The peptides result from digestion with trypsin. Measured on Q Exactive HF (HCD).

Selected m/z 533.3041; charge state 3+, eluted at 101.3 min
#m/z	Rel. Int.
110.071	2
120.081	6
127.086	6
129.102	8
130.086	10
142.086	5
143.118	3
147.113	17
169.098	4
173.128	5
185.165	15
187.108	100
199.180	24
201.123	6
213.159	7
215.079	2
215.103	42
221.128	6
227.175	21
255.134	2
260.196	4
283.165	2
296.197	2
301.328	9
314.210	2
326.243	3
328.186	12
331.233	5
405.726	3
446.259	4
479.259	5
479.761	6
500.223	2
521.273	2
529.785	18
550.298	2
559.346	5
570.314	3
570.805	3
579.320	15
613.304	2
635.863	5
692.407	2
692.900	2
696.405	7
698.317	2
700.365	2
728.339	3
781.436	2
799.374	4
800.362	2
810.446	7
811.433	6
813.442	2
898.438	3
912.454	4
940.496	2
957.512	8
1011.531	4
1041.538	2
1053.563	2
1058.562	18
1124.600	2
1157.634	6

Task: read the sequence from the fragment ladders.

The neutral mass is 1596.890 Da for the 3+ precursor at m/z 533.3041.

Stepping through the y ions from the C-terminus, beginning from water plus a proton (19.018):
y1 147.113: +128.095 = K
y2 260.196: +113.083 = L/I
y3 331.233: +71.037 = A
y4 446.259: +115.026 = D
y5 559.346: +113.087 = L/I
y6 696.405: +137.059 = H
y7 810.446: +114.041 = N
y8 957.512: +147.066 = F
y9 1058.562: +101.050 = T
y10 1157.634: +99.072 = V
MH+ - last y ion: 440.26 = a gap (residues unknown)

b fragments, read from the N-terminus, starting with one proton (1.007):
b2 215.103: +214.096 = a gap (could be D + V, in either order)
b3 328.186: +113.083 = L/I

Across the two ladders, b 328.186 to the complement of y 1157.634: 113.09 = L/I

That gives (214.096 Da)LLVTFNHLDALK; these steps do not settle the rest. Any L could be I.

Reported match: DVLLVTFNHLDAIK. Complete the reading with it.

The gap of 214.096 is DV, calculated 214.095.
Whole peptide: calculated 1596.888 Da, measured 1596.890.

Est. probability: 0.99
Peak identities: 110.07 (imm(H)), 120.08 (imm(F)), 129.10 (y1-H2O), 130.09 (y1-NH3), 147.11 (y1), 173.13 (internal VT-CO), 185.17 (internal VL-CO), 187.11 (a2), 199.18 (internal LL-CO), 201.12 (internal VT), 213.16 (internal VL), 215.10 (b2), 227.18 (internal LL), 260.20 (y2), 314.21 (y3-NH3), 326.24 (internal VLL), 328.19 (b3), 331.23 (y3), 405.73 (y7²⁺), 446.26 (y4), 479.26 (y8²⁺), 479.76 (y8²⁺ M+1), 500.22 (internal TFNH), 521.27 (y9-NH3²⁺), 529.79 (y9²⁺), 559.35 (y5), 570.31 (y10-H2O²⁺), 570.81 (y10-NH3²⁺), 579.32 (y10²⁺), 635.86 (y11²⁺), 692.41 (y12²⁺), 696.41 (y6), 810.45 (y7), 940.50 (y8-NH3), 957.51 (y8), 1041.54 (y9-NH3), 1058.56 (y9), 1157.63 (y10)